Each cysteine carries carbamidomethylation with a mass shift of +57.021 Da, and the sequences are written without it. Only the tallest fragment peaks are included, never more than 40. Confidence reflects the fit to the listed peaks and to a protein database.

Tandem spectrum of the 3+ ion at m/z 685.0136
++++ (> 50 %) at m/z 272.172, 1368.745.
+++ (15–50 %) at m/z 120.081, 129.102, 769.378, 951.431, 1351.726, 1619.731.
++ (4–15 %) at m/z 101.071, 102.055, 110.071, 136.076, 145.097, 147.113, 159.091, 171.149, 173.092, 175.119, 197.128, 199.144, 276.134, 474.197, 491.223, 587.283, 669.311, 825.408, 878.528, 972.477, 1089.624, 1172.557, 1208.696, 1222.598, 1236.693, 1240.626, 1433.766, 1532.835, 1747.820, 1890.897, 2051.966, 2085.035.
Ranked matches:
1. IGLANQDTPFNIPHCISR (low, 60%)
Precursor neutral mass: 2052.019 Da
Identified fragments:
y1 175.119
y6 769.378
y10 1240.626
y10-H2O 1222.598
imm(Q) 101.071
imm(H) 110.071
imm(F) 120.081

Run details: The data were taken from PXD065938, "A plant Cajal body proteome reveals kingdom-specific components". In terms of species, the sample is from Nicotiana benthamiana. Sample conditions: material: leaf nuclear fractions and isolated Cajal bodies; extract: fluorescence-activated sorted nuclei and particles, crosslink reversed; method: label-free, Orbitrap Exploris 480, top20 HCD; pooled peak list. Proteins were subjected to digestion with trypsin. Processing: isotope clusters collapsed and converted to charge 1; other peaks left as measured.